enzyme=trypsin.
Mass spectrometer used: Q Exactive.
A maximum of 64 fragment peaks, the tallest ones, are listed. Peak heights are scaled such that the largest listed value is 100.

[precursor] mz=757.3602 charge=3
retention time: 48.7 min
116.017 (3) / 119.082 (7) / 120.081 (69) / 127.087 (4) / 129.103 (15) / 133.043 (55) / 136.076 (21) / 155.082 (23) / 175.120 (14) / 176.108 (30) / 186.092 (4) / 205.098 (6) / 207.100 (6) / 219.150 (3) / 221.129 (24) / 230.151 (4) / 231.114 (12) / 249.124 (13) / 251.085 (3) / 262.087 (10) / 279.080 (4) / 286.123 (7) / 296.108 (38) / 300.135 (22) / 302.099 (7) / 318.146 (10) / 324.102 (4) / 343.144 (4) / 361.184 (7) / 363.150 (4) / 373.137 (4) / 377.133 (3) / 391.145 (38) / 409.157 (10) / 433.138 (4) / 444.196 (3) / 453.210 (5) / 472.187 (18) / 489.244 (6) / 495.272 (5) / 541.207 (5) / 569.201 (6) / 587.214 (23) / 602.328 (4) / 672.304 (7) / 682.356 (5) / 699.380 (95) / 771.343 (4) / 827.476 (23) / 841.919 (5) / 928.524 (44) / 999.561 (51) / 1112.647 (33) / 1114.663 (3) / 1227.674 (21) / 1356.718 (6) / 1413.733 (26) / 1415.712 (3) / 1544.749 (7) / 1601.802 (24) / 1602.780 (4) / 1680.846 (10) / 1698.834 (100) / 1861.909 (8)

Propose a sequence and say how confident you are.
FTC[Carbamidomethyl]YPGMGEDLATKPLQGER (99%)

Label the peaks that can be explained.
y6	699.380
immonium F	120.081
immonium C(cam)	133.043
y9	999.561
y8	928.524
internal-C[Carbamidomethyl]Y-CO	296.108
b3-H2O	391.145
y10	1112.647
y13	1413.733
a2	221.129
y15	1601.802
y7	827.476
internal-PG	155.082
internal-PGMGED	587.214
y11	1227.674
immonium Y	136.076
internal-PGMGE	472.187
y1	175.120
b2	249.124
b2-H2O	231.114
internal-YPG	318.146
b3	409.157
internal-TC[Carbamidomethyl]	262.087
y16-H2O	1680.846
y17	1861.909
y3	361.184
internal-GED	302.099
internal-PGM	286.123
y4	489.244
y12	1356.718
y6-NH3	682.356
y5	602.328
internal-PGMG	343.144
internal-PG-CO	127.087
internal-TK	230.151
internal-C[Carbamidomethyl]Y	324.102
internal-MGED	433.138

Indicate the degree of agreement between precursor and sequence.
m/z calculated: 757.3575. Resulting error: +3.5 ppm.

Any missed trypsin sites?
No.

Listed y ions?
y1, y3, y4, y5, y6, y7, y8, y9, y10, y11, y12, y13, y15 and y17.